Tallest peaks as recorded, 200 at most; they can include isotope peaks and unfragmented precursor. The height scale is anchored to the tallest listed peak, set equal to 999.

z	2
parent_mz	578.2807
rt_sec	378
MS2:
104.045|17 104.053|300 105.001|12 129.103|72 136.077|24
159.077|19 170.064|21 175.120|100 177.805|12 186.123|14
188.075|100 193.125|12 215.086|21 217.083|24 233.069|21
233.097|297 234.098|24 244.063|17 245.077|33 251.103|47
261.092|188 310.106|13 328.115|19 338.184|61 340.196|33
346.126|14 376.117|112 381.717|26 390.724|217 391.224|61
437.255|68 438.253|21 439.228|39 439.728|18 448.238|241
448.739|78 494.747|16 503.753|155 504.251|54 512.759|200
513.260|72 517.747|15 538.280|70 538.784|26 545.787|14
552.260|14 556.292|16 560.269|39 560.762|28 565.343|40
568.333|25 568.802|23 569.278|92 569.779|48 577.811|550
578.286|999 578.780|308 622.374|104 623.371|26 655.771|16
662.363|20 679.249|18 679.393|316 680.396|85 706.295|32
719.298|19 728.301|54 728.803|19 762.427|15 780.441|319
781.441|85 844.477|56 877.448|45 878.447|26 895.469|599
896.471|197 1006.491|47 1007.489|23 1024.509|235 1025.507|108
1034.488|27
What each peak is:
m/z 175.120: y(1) +R
m/z 338.184: y(2) +Y
m/z 437.255: y(3) +V
m/z 565.343: y(4) +K
m/z 622.374: y(5) +G
m/z 679.393: y(6) +G
m/z 340.196: y(6)²⁺
m/z 780.441: y(7) +T
m/z 390.724: y(7)²⁺
m/z 895.469: y(8) +D
m/z 448.238: y(8)²⁺
m/z 1024.509: y(9) +E
m/z 512.759: y(9)²⁺
m/z 261.092: b(2) +ME
m/z 376.117: b(3) +D
m/z 719.298: b(7)
m/z 662.363: y(6)-NH3
m/z 762.427: y(7)-H2O
m/z 381.717: y(7)-H2O²⁺
m/z 877.448: y(8)-H2O
m/z 439.228: y(8)-H2O²⁺
m/z 1006.491: y(9)-H2O
m/z 503.753: y(9)-H2O²⁺
m/z 233.097: a(2)
m/z 569.278: parent-H2O²⁺
m/z 159.077: int(TG)
m/z 186.123: int(GK)
m/z 217.083: int(DT)
m/z 245.077: int(ED)
m/z 328.115: int(EDT-H2O)
m/z 346.126: int(EDT)
m/z 104.053: immonium M
m/z 136.077: immonium Y
m/z 234.098: a(2) 13C
m/z 391.224: y(7)²⁺ 13C
m/z 439.728: y(8)-H2O²⁺ 13C
m/z 448.739: y(8)²⁺ 13C
m/z 504.251: y(9)-H2O²⁺ 13C
m/z 513.260: y(9)²⁺ 13C
m/z 569.779: parent-H2O²⁺ 13C
m/z 680.396: y(6) 13C
m/z 781.441: y(7) 13C
m/z 878.447: y(8)-H2O 13C
m/z 896.471: y(8) 13C
m/z 1007.489: y(9)-H2O 13C
m/z 1025.507: y(9) 13C
Putative IDs:
1) MEDTGGKVYR, almost certain
Modifications: none; Formula: C48H78N14O17S; Calculated mass: 1154.5390 Da; Error: +6.8 ppm; Matched intensity: 64%; Protein: Probable nicotinate-nucleotide adenylyltransferase (nadD, A0A8S0XUG5); Protein positions: 19-28; Taxon: Acididesulfobacillus acetoxydans

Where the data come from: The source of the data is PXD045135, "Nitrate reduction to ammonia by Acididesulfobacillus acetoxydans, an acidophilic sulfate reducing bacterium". Taxonomy: Acididesulfobacillus acetoxydans. Sample details: strain: DSM 29876; material: cells; medium: anoxic basal medium with glycerol and yeast extract; time: mid-exponential phase; treatment: sulfate as electron acceptor (20 mM sulfate). Proteolytic enzyme: trypsin. The measurements used Orbitrap Exploris 480 as the mass spectrometer and HCD for fragmentation.